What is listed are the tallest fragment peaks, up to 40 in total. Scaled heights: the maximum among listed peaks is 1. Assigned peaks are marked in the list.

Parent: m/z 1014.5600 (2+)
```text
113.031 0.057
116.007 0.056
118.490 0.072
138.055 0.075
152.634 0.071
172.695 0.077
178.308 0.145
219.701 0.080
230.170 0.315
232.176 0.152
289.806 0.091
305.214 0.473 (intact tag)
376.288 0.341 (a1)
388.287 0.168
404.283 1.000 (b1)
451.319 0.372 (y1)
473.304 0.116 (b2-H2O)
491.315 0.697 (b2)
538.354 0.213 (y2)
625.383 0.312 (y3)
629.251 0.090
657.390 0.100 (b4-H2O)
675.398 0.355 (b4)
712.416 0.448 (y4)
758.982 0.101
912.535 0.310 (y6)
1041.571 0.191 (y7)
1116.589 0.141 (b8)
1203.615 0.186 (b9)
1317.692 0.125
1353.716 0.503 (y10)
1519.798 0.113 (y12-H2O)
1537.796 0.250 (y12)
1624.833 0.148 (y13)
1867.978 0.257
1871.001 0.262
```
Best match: (tmtpro)-VSPSPSQESLSSSK(tmtpro) 0.99
Modifications: a TMTpro tag on the N-terminus and a TMTpro tag on K14 | Theoretical neutral mass: 2027.1032 Da | Intensity explained: 74% | Source protein: WD repeat-containing protein 44 (Wdr44, Q6NVE8) | Protein positions: 562-575

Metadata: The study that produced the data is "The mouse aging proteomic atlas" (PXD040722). Derived from Mus musculus. Proteolysis: trypsin. Tandem mass spectra were obtained on Orbitrap Fusion Lumos.